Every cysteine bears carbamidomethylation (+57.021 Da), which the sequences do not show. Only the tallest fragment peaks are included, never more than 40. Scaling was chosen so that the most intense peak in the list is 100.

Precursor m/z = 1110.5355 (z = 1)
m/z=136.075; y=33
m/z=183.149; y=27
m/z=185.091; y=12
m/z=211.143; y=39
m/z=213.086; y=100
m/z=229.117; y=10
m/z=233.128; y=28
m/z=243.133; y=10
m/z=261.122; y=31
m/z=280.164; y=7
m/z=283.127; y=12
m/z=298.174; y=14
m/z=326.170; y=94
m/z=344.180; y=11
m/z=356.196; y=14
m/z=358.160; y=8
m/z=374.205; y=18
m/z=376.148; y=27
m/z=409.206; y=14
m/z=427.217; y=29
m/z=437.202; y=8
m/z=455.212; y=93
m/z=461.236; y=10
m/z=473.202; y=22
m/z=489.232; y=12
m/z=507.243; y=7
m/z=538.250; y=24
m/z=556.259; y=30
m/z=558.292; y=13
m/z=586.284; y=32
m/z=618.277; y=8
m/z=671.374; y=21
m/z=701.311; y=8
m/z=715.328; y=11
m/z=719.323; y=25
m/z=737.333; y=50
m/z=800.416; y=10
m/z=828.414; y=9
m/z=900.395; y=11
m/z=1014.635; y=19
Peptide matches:
1. LPYPDLETY 98%
Chemical formula: C53H75N9O17
Theoretical neutral mass: 1109.5281 Da
Precursor error: +0.1 ppm
Share of listed intensity explained: 62%
Backbone bonds with an ion: 4 of 8
From protein: AMP deaminase 3 (AMPD3, Q01432)
Measured neutral mass: 1109.528 Da
Order not shown by the fragments: L1-P2, P4-D5, L6-E7, T8-Y9
Labelled peaks:
m/z=136.075; y=33; id=Y immonium
m/z=183.149; y=27; id=a2
m/z=185.091; y=12; id=none
m/z=211.143; y=39; id=b2
m/z=213.086; y=100; id=none
m/z=229.117; y=10; id=none
m/z=233.128; y=28; id=none
m/z=243.133; y=10; id=none
m/z=261.122; y=31; id=none
m/z=280.164; y=7; id=none
m/z=283.127; y=12; id=y2
m/z=298.174; y=14; id=none
m/z=326.170; y=94; id=int. PDL
m/z=344.180; y=11; id=int. LET
m/z=356.196; y=14; id=none
m/z=358.160; y=8; id=int. DLE
m/z=374.205; y=18; id=b3
m/z=376.148; y=27; id=int. YPD
m/z=409.206; y=14; id=none
m/z=427.217; y=29; id=none
m/z=437.202; y=8; id=none
m/z=455.212; y=93; id=int. PDLE
m/z=461.236; y=10; id=none
m/z=473.202; y=22; id=int. PYPD
m/z=489.232; y=12; id=int. YPDL
m/z=507.243; y=7; id=y4-H2O
m/z=538.250; y=24; id=none
m/z=556.259; y=30; id=int. PDLET
m/z=558.292; y=13; id=a5
m/z=586.284; y=32; id=b5
m/z=618.277; y=8; id=none
m/z=671.374; y=21; id=none
m/z=701.311; y=8; id=none
m/z=715.328; y=11; id=int. PYPDLE
m/z=719.323; y=25; id=y6-H2O
m/z=737.333; y=50; id=y6
m/z=800.416; y=10; id=a7
m/z=828.414; y=9; id=b7
m/z=900.395; y=11; id=y7
m/z=1014.635; y=19; id=none

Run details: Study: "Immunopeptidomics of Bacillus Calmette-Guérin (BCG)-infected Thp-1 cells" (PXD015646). Experimental condition: organism: Homo sapiens infected with Mycobacterium bovis BCG; strain: THP-1; material: macrophage-like cells (PMA-differentiated); treatment: infection with BCG-GFP; extract: HLA class I-bound peptides (W6/32 immunoprecipitation); fraction: pooled even HPLC fractions. No protease step here; the peptides were measured undigested. Analysis was carried out on Orbitrap Fusion Lumos.